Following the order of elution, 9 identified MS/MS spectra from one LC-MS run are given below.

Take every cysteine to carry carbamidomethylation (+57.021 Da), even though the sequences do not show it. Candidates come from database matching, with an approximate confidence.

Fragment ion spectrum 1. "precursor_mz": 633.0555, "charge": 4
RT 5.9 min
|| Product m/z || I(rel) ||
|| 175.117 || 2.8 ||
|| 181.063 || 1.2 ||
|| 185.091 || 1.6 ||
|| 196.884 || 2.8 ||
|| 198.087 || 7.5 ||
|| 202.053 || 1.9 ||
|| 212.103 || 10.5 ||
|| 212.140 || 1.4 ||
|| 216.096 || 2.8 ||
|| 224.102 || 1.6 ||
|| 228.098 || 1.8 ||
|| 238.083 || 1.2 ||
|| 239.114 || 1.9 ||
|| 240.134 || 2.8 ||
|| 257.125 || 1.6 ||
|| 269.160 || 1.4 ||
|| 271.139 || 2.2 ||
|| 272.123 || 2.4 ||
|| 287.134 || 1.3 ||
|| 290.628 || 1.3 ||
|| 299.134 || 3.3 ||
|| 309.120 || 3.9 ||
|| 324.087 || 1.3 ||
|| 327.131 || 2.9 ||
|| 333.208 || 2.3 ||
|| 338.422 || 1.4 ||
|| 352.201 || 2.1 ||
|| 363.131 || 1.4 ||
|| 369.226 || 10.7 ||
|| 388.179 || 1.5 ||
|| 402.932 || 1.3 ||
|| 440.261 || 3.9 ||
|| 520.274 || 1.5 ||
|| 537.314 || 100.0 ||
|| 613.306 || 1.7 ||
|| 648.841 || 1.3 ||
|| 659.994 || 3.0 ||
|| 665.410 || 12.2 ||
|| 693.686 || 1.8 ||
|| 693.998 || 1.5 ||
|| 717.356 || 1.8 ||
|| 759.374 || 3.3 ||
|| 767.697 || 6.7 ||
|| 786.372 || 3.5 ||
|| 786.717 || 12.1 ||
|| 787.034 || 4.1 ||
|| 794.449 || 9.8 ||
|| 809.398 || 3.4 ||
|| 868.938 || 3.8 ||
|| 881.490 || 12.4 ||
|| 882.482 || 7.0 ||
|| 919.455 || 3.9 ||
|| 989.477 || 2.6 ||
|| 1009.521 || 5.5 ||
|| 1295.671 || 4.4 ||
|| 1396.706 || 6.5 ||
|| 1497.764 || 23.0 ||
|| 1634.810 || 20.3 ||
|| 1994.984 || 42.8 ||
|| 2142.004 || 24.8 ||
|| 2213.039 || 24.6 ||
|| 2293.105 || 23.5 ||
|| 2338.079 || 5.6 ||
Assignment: ATGSAM[Oxidation]GTTTHTTSAQQSEKPAPPR (very high)
Assignments: y1 (175.117) | internal QS-H2O (198.087) | b3-H2O (212.103) | internal QS (216.096) | internal TH (239.114) | internal QQ (257.125) | y5++ (269.160) | internal SAQ (287.134) | b4-H2O (299.134) | y6++ (333.208) | y3-NH3 (352.201) | internal GSAM[Oxidation] (363.131) | y3 (369.226) | b5 (388.179) | y4 (440.261) | y5 (537.314) | y6 (665.410) | y23+++ (786.372) | y7 (794.449) | y15-NH3++ (809.398) | y8 (881.490) | y19-NH3++ (989.477) | y12 (1295.671) | y13 (1396.706) | y14 (1497.764) | y15 (1634.810) | y19 (1994.984) | y20 (2142.004) | y21 (2213.039) | y23-CH4SO (2293.105) | b24-NH3 (2338.079)

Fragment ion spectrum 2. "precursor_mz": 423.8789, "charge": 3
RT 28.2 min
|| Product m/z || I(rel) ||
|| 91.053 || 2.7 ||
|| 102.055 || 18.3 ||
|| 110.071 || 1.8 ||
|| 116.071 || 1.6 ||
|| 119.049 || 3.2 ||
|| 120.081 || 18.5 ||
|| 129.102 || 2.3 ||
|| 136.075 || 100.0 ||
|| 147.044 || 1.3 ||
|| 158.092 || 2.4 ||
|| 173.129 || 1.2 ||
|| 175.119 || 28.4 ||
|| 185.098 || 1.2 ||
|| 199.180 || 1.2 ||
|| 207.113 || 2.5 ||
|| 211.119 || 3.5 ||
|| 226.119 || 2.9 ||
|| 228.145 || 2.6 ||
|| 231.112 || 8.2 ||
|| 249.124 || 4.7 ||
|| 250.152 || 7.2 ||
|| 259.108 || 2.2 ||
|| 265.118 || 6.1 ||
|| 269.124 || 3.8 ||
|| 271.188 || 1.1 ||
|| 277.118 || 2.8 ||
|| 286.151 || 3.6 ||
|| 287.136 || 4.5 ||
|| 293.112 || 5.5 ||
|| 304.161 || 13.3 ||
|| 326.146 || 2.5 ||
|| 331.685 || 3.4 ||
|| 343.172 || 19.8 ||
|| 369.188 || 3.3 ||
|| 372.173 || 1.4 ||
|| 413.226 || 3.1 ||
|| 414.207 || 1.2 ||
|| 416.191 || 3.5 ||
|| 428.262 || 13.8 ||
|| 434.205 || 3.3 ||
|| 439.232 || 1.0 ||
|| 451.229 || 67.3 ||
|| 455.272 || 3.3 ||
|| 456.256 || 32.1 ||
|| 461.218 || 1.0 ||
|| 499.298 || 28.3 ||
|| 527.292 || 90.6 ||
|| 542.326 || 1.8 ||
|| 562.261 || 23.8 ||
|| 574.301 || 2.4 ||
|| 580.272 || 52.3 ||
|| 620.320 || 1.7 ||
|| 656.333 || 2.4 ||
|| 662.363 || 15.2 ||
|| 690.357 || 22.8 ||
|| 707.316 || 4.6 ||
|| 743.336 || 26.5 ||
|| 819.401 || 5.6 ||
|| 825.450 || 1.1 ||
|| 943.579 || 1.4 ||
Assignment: ARDLAYEFER (very high)
Assignments: immonium E (102.055) | immonium F (120.081) | immonium Y (136.075) | y1-NH3 (158.092) | y1 (175.119) | b2-NH3 (211.119) | y3++ (226.119) | b2 (228.145) | internal EF-CO (249.124) | internal EF-H2O (259.108) | internal YE-CO (265.118) | internal EF (277.118) | y2-H2O (286.151) | y2-NH3 (287.136) | internal YE (293.112) | y2 (304.161) | b3-NH3 (326.146) | b3 (343.172) | y5++ (372.173) | a4 (428.262) | y3-NH3 (434.205) | b4-NH3 (439.232) | y3 (451.229) | b4 (456.256) | a5 (499.298) | b5 (527.292) | y4-H2O (562.261) | y4 (580.272) | a6 (662.363) | b6 (690.357) | y5 (743.336) | b7 (819.401)

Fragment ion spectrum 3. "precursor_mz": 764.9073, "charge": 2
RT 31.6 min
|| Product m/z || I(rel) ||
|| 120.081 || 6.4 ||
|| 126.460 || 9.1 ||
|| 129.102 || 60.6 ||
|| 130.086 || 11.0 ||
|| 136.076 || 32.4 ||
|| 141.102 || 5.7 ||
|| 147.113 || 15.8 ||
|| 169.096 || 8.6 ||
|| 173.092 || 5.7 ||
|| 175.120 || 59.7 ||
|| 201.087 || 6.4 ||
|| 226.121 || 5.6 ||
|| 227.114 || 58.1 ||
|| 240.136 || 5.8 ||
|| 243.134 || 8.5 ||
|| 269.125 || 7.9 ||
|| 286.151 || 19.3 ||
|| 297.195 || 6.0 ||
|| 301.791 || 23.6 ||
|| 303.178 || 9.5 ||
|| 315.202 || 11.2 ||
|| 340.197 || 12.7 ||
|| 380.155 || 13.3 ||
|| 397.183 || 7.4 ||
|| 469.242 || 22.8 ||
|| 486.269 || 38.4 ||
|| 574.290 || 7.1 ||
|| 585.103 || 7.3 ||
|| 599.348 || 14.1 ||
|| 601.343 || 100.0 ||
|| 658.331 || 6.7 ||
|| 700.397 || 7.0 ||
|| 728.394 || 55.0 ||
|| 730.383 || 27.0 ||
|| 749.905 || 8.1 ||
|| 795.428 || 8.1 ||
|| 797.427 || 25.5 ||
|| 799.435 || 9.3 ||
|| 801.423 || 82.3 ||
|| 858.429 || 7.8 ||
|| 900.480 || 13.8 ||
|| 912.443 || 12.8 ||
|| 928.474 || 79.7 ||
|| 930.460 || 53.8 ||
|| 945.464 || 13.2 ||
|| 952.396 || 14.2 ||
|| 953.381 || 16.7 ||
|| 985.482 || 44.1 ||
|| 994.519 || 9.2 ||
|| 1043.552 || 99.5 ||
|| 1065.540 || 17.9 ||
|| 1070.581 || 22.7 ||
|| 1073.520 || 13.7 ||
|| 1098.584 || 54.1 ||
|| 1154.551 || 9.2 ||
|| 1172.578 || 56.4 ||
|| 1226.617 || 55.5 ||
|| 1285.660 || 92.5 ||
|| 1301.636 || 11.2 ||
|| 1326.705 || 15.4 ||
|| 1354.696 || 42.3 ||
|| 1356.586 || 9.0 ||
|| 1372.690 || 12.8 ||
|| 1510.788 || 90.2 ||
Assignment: SRLELEAEGLQQR (very high)
Assignments: internal EA-CO (173.092) | y1 (175.120) | internal EA (201.087) | b2-NH3 (227.114) | internal LE (243.134) | y2-NH3 (286.151) | y2 (303.178) | b3-NH3 (340.197) | b4-NH3 (469.242) | b4 (486.269) | b5 (599.348) | y5 (601.343) | a6 (700.397) | b6 (728.394) | y6 (730.383) | b7 (799.435) | y7 (801.423) | a8 (900.480) | y8-H2O (912.443) | b8 (928.474) | y8 (930.460) | b9 (985.482) | y9 (1043.552) | a10 (1070.581) | b10 (1098.584) | y10 (1172.578) | b11 (1226.617) | y11 (1285.660) | a12 (1326.705) | b12 (1354.696)

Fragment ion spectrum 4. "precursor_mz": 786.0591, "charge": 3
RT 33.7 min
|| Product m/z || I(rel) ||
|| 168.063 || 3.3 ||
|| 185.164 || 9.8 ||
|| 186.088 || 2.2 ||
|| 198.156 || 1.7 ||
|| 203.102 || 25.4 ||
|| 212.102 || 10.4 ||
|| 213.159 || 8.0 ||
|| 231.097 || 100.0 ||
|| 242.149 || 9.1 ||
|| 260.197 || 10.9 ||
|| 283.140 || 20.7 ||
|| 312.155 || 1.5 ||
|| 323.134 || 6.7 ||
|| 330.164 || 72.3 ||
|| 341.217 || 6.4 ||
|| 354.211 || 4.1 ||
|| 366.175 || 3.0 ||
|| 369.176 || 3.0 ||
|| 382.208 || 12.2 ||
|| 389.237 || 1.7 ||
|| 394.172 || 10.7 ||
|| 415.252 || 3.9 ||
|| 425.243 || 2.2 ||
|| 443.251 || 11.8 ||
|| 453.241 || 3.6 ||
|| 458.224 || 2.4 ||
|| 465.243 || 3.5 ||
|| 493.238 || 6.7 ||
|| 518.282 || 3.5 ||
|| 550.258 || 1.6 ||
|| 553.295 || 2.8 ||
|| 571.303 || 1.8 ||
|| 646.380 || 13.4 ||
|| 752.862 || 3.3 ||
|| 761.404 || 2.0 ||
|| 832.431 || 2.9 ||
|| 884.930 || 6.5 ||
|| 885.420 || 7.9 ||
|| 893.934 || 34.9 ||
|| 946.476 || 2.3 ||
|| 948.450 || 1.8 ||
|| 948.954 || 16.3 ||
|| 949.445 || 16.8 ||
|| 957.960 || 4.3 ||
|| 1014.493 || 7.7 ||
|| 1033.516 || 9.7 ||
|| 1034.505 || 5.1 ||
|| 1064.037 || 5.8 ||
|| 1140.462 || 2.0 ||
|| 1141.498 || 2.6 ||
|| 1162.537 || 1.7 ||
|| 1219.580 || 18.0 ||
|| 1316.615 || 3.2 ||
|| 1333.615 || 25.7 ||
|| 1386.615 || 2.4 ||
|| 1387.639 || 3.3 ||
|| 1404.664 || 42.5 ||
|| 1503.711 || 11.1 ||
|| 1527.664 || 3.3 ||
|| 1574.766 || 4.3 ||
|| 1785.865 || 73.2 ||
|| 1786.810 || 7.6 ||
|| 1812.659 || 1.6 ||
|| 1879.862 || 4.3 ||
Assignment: TEVIQPNAVANGESNADKEELK (very high)
Assignments: internal VI-CO (185.164) | internal NA (186.088) | a2 (203.102) | internal PN (212.102) | internal VI (213.159) | b2 (231.097) | internal IQ (242.149) | y2 (260.197) | internal PNA (283.140) | b3-H2O (312.155) | b3 (330.164) | internal VIQ (341.217) | internal PNAV (382.208) | y3 (389.237) | a4 (415.252) | b4-H2O (425.243) | b4 (443.251) | y4 (518.282) | b5-H2O (553.295) | b5 (571.303) | y5 (646.380) | y6 (761.404) | y7 (832.431) | y17-NH3++ (884.930) | y8 (946.476) | y18-H2O++ (948.450) | y18-NH3++ (948.954) | y9 (1033.516) | y10 (1162.537) | y11 (1219.580) | y12-NH3 (1316.615) | y12 (1333.615) | y13-NH3 (1387.639) | y13 (1404.664) | y14 (1503.711) | y15 (1574.766) | y17 (1785.865)

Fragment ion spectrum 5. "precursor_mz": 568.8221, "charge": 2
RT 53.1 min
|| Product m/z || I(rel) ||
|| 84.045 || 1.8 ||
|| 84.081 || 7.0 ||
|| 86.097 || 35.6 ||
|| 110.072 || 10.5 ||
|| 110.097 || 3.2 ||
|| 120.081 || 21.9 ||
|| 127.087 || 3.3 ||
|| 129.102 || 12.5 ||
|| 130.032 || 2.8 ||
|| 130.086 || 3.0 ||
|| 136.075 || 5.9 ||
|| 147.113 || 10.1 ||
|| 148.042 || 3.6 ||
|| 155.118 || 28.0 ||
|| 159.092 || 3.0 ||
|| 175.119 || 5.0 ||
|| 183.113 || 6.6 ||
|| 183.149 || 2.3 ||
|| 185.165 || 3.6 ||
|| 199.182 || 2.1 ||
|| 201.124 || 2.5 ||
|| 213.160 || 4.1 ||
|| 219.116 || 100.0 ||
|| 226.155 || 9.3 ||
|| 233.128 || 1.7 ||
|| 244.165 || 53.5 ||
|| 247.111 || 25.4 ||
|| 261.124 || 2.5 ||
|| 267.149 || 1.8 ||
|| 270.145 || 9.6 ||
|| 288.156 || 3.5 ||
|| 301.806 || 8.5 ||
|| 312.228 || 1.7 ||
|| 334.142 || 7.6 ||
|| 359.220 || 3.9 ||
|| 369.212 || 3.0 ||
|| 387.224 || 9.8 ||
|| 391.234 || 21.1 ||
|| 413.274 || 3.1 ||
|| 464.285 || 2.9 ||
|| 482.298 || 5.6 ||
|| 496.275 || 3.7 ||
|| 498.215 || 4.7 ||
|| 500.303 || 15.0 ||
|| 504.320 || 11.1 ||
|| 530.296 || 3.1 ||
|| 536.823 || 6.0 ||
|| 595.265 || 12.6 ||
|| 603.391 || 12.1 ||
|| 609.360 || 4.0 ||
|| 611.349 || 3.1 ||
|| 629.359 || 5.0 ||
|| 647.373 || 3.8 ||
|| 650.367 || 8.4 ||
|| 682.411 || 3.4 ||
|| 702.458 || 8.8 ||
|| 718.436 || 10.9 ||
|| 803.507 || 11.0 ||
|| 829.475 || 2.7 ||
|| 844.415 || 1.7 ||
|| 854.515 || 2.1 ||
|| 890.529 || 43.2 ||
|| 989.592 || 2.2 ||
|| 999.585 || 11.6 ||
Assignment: M[Oxidation]VSTVVLFPK (very high)
Assignments: immonium K-NH3 (84.081) | immonium L/I (86.097) | immonium F (120.081) | y1-H2O (129.102) | y1-NH3 (130.086) | y1 (147.113) | b2-CH4SO (183.113) | internal VL-CO (185.165) | internal TV (201.124) | internal VL (213.160) | a2 (219.116) | y2-H2O (226.155) | y2 (244.165) | b2 (247.111) | b3-CH4SO (270.145) | internal VST (288.156) | internal VVL (312.228) | b3 (334.142) | internal VSTV (387.224) | y3 (391.234) | internal TVVL (413.274) | y4 (504.320) | parent-CH4SO++ (536.823) | y5 (603.391) | b7-CH4SO (682.411) | y6 (702.458) | y7 (803.507) | y8 (890.529) | y9 (989.592)

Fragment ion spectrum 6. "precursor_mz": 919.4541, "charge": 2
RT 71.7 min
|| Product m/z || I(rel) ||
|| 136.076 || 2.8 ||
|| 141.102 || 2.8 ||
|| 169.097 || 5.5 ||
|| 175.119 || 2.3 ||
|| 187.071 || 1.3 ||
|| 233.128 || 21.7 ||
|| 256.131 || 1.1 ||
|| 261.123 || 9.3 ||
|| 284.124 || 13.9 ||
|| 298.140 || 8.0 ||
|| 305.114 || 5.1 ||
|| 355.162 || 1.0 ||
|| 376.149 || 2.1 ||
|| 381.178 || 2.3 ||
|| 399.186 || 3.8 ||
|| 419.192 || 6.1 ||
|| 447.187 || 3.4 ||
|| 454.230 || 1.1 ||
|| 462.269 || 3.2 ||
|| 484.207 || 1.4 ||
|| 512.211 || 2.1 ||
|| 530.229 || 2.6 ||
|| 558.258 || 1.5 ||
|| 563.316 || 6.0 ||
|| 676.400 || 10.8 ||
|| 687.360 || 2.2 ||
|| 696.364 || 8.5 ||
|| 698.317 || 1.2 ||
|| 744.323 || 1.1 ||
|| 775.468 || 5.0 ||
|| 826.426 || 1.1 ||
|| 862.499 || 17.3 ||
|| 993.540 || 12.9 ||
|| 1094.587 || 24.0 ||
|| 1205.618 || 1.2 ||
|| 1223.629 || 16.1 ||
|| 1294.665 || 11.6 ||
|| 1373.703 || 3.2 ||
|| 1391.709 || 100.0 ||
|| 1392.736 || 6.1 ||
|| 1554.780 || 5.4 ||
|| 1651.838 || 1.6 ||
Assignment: ADPYPAETMSVLTSSIR (very high)
Assignments: immonium Y (136.076) | internal PA-CO (141.102) | internal PA (169.097) | y1 (175.119) | b2 (187.071) | internal PY-CO (233.128) | a3 (256.131) | internal PY (261.123) | b3 (284.124) | internal PAE (298.140) | internal DPY (376.149) | internal PAET (399.186) | a4 (419.192) | b4 (447.187) | y4 (462.269) | internal PAETM (530.229) | internal PYPAE (558.258) | y5 (563.316) | y6 (676.400) | y13-H2O++ (687.360) | y13++ (696.364) | b7 (744.323) | y7 (775.468) | y15++ (826.426) | y8 (862.499) | y9 (993.540) | y10 (1094.587) | y11-H2O (1205.618) | y11 (1223.629) | y12 (1294.665) | y13-H2O (1373.703) | y13 (1391.709) | y14 (1554.780) | y15 (1651.838)

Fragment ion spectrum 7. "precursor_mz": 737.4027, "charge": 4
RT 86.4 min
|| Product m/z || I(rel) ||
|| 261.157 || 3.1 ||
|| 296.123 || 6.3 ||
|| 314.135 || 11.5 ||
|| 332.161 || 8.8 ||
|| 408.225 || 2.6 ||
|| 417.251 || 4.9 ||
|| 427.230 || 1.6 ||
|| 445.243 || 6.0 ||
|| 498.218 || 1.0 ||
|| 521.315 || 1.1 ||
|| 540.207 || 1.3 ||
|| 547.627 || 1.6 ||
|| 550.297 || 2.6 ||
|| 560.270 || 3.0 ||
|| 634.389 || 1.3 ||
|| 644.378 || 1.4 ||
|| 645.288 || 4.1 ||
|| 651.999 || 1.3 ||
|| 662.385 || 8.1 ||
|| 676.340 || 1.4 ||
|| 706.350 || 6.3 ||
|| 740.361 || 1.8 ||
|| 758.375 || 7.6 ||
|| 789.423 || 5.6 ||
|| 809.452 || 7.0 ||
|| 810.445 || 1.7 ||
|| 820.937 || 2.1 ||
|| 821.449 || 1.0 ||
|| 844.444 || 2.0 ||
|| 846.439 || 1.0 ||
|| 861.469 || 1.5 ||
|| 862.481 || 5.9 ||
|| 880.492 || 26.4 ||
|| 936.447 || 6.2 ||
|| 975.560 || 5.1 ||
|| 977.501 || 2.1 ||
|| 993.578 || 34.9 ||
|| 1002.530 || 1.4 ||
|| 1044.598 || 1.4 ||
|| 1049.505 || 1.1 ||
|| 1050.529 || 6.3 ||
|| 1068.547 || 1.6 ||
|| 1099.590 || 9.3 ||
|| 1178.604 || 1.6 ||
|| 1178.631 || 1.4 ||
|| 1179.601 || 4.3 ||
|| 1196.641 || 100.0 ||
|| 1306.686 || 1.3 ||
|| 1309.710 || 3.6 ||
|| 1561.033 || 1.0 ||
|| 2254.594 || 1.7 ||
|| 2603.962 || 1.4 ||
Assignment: KGYLTVFALPTDPSFLPPSGSHLIFNK (very high)
Assignments: y2 (261.157) | internal PTD-H2O (296.123) | internal PTD (314.135) | b3-NH3 (332.161) | y3 (408.225) | b4-NH3 (445.243) | internal PTDPS (498.218) | y4 (521.315) | y15+++ (547.627) | y10++ (550.297) | y5 (634.389) | b6-H2O (644.378) | internal PTDPSF (645.288) | y18+++ (651.999) | b6 (662.385) | b7 (809.452) | y15++ (820.937) | b8-H2O (862.481) | b8 (880.492) | b9-H2O (975.560) | y18++ (977.501) | b9 (993.578) | y9 (1002.530) | y10 (1099.590) | y11-H2O (1178.631) | y11-NH3 (1179.601) | y11 (1196.641) | b12 (1306.686) | y12 (1309.710)

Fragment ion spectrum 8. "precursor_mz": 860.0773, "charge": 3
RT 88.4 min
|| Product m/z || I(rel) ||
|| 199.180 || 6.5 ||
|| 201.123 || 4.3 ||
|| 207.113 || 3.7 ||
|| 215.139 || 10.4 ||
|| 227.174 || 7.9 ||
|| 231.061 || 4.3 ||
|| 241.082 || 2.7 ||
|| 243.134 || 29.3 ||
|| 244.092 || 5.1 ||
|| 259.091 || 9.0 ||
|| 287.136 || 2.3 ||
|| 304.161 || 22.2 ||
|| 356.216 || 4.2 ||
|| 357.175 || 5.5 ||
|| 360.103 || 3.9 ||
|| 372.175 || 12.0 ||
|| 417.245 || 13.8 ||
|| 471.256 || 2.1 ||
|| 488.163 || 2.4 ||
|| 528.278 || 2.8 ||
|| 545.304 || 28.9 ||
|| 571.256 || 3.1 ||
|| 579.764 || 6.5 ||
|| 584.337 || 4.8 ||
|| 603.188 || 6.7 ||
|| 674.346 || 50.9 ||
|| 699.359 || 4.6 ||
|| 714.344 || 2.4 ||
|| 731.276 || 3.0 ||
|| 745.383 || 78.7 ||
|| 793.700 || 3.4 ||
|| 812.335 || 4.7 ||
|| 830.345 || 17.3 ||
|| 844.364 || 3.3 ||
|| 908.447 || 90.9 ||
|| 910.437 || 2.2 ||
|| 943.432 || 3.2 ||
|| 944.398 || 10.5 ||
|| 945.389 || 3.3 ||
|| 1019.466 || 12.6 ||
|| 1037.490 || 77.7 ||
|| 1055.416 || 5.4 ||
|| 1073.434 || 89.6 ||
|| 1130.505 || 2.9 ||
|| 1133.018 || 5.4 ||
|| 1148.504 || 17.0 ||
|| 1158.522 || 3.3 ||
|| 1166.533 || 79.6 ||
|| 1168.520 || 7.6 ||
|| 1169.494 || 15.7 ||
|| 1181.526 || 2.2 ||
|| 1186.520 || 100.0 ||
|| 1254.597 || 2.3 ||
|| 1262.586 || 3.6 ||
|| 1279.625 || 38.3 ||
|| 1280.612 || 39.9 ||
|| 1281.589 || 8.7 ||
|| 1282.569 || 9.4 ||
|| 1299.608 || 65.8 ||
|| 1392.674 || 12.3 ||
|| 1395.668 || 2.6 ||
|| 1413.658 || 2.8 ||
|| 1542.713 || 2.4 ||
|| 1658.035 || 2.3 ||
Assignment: DDEQDKVNELILEEYAEQLER (very high)
Assignments: internal LI-CO (199.180) | internal EL-CO (215.139) | internal LI (227.174) | b2 (231.061) | internal EE-H2O (241.082) | internal EL (243.134) | internal QD (244.092) | internal EE (259.091) | y2-NH3 (287.136) | y2 (304.161) | internal ELI (356.216) | internal NEL (357.175) | b3 (360.103) | internal LEE (372.175) | y3 (417.245) | internal QDKV (471.256) | b4 (488.163) | y4-NH3 (528.278) | y4 (545.304) | b5 (603.188) | y5 (674.346) | y6 (745.383) | b7-H2O (812.335) | b7 (830.345) | y7 (908.447) | b8 (944.398) | y8 (1037.490) | b9 (1073.434) | a10 (1158.522) | y9 (1166.533) | b10-H2O (1168.520) | b10-NH3 (1169.494) | b10 (1186.520) | y10-NH3 (1262.586) | y10 (1279.625) | b11-H2O (1281.589) | b11-NH3 (1282.569) | b11 (1299.608) | b12-NH3 (1395.668)

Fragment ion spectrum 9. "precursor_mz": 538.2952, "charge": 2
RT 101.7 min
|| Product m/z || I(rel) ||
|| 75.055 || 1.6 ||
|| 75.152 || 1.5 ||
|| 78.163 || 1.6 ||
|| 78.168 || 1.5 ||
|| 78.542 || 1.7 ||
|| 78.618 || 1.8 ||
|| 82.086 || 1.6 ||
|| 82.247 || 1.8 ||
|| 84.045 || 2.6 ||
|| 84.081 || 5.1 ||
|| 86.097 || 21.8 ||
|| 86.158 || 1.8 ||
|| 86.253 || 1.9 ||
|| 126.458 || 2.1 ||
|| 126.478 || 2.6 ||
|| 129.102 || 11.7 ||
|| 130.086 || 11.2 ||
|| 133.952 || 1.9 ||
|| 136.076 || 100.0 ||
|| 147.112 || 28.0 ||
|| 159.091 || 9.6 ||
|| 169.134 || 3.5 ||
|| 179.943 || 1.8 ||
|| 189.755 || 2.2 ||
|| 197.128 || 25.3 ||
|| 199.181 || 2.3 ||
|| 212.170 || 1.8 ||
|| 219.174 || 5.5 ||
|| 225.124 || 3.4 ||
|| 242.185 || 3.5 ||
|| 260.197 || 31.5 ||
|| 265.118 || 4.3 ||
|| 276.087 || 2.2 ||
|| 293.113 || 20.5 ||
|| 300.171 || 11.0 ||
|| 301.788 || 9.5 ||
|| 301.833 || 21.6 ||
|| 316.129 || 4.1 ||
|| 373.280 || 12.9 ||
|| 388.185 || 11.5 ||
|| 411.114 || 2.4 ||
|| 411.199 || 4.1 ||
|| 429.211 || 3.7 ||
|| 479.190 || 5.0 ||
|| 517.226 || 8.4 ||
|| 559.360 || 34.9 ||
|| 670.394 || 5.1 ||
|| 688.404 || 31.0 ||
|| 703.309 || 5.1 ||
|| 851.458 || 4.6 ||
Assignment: [Gln->pyro-Glu]-QLYEWLLK (very high)
Assignments: a1 (84.045) | immonium K-NH3 (84.081) | immonium L/I (86.097) | y1-H2O (129.102) | y1-NH3 (130.086) | immonium Y (136.076) | y1 (147.112) | immonium W (159.091) | a2 (197.128) | b2 (225.124) | y2-H2O (242.185) | y2 (260.197) | internal YE-CO (265.118) | internal YE (293.113) | internal WL (300.171) | internal EW (316.129) | y3 (373.280) | b3 (388.185) | internal EWL (429.211) | internal YEW (479.190) | b4 (517.226) | y4 (559.360) | y5-H2O (670.394) | y5 (688.404) | b5 (703.309) | y6 (851.458)

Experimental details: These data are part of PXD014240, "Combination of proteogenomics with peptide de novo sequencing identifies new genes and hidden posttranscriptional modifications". The analysed material came from Sordaria macrospora. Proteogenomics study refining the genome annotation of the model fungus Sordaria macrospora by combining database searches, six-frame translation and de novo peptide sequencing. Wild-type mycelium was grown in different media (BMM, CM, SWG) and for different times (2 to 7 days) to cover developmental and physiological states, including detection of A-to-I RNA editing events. Recorded for this sample: strain: R19027 (wild type); genotype: wild type; genome: PRJNA391581; material: mycelium; time: 7 days; medium: BMM liquid medium; method: trypsin digestion, pH 8. Cleavage enzyme: trypsin.